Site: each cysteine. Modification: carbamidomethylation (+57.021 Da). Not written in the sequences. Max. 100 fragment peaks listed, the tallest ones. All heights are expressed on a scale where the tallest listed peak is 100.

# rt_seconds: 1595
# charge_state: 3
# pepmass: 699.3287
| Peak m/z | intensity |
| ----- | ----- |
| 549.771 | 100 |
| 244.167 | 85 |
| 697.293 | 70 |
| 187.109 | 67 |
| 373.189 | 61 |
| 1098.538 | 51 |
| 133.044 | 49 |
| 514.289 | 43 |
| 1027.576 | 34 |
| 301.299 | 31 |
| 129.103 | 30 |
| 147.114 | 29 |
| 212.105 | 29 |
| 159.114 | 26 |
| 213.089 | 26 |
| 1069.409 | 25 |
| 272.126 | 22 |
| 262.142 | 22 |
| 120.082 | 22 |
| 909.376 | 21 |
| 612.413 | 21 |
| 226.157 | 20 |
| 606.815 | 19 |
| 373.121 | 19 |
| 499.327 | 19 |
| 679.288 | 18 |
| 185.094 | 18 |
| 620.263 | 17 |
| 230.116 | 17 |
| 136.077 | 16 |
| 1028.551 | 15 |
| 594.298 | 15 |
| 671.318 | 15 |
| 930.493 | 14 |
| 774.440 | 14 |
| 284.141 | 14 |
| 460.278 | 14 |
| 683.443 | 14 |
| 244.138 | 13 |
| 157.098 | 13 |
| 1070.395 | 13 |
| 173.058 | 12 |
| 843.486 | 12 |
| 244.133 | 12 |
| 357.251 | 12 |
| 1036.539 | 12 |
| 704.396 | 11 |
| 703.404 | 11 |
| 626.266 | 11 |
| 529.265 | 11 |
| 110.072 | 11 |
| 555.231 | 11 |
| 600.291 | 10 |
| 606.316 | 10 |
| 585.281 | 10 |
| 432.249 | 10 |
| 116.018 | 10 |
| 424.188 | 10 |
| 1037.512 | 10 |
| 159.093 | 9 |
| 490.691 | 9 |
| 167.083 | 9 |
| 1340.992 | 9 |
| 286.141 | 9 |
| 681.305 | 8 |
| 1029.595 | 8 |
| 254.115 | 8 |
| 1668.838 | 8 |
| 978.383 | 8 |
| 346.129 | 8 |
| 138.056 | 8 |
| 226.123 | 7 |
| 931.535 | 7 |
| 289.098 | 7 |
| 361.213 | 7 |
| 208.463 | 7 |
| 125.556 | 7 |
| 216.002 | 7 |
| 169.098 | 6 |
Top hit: GSEGHSAAPDCPSCALAALPK - 99%
Modifications: only the fixed ones; Explained intensity: 39%; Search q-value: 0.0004; Protein: Inhibin beta A chain (INHBA, P08476); Position in protein: 25-45; Specificity: one end was not made by the enzyme; Residues whose order the peaks leave open: G1-A7, P9-D10, P12-S13
Fragment ions: {"110.072": "imm. H", "129.103": "y1-H2O", "133.044": "imm. C(cam)", "147.114": "y1", "212.105": "SAA-H2O internal", "226.157": "y2-H2O", "230.116": "SAA internal", "244.167": "y2", "357.251": "y3", "373.121": "PDC internal", "499.327": "y5", "514.289": "y10++", "594.298": "y11++", "612.413": "y6", "626.266": "b7", "679.288": "b8-H2O", "683.443": "y7", "697.293": "b8", "843.486": "y8", "909.376": "b10", "1027.576": "y10", "1069.409": "b11"}

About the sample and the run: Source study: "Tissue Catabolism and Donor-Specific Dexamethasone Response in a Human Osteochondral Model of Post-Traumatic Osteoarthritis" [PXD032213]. Derived from Homo sapiens. The sample: material: explant culture medium; clinical group: normal (Collins grade 0-1); treatment: mechanical injury + TNF-alpha/IL-6/sIL-6R; dose: 60% strain impact; 25 ng/mL TNF-alpha + 50 ng/mL IL-6 + 250 ng/mL sIL-6R; time: pooled medium days 3-21; medium: low-glucose phenol red-free DMEM. The proteins underwent trypsin digestion. Mass spectrometer Q Exactive HF-X, fragmentation HCD.